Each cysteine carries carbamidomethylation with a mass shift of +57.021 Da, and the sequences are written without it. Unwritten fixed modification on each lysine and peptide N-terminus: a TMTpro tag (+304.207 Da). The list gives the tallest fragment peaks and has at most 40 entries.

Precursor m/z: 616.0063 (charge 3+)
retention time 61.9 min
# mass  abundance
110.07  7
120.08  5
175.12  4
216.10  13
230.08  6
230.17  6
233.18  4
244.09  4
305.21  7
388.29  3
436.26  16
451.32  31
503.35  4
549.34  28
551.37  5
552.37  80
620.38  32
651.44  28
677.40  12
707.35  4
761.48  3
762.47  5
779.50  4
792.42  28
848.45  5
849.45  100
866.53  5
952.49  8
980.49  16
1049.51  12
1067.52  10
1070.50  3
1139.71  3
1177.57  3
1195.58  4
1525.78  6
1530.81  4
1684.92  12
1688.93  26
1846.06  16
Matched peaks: 451.32 y(1) +K, 552.37 y(2) +T, 651.44 y(3) +V, 779.50 y(4) +Q, 866.53 y(5) +S, 436.26 b(1) +M, 549.34 b(2) +L, 620.38 b(3) +A, 677.40 b(4) +G, 792.42 b(5) +D, 849.45 b(6) +G, 980.49 b(7) +M, 1067.52 b(8) +S, 1195.58 b(9) +Q, 761.48 y(4)-H2O, 762.47 y(4)-NH3, 1049.51 b(8)-H2O, 1177.57 b(9)-H2O, 952.49 a(7), 216.10 internal SQ, 230.08 internal GDG, 244.09 internal AGD, 305.21 tag ion
What it could be:
1) MLAGDGMSQVTK (99%)
Elemental formula: C66[13C]14H138N16[15N]4O24S2
Bond coverage: 11 of 11

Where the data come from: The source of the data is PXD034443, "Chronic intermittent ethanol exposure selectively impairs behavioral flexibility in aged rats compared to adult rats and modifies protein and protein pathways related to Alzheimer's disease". Sample: Rattus norvegicus. Sample details: material: hippocampus; time: aged (70 weeks old at start); tmt mix: ethanol gavage and water gavage rats; fraction: 9. Digestion of the proteins employed trypsin. Run on Q Exactive HF.